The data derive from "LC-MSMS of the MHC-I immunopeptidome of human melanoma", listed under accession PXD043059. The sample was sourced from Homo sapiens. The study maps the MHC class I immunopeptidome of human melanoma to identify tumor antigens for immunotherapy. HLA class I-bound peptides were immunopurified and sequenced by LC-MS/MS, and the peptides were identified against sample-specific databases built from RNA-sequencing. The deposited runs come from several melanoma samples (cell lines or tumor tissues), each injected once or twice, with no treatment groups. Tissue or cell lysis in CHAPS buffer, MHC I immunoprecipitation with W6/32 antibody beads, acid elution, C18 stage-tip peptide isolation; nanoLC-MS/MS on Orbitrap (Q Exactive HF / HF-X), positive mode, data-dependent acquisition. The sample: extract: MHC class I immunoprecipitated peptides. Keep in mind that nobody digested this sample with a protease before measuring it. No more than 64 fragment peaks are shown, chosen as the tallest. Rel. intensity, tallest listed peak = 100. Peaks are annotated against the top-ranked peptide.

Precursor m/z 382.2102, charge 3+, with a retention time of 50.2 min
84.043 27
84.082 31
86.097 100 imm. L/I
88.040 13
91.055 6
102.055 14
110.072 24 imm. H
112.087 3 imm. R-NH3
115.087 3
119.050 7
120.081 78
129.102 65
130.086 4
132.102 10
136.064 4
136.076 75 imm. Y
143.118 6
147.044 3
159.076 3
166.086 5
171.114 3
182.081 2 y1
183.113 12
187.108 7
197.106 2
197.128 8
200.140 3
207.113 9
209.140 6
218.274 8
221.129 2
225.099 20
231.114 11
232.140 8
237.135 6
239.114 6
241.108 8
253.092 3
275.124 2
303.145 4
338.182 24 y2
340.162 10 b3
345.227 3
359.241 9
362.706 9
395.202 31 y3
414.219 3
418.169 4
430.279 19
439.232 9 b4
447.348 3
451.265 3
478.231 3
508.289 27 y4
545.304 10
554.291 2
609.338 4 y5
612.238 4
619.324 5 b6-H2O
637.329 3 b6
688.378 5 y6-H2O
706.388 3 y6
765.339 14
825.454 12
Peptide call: TTHVPTLGRY - firm, 99%
Calculated monoisotopic mass: 1143.6037 Da
Precursor error: +4.5 ppm
Backbone bonds with an ion: 7 of 9
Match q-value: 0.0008
Organism: Homo sapiens
Measured neutral mass: 1143.609 Da
Order taken from the database: T1-H3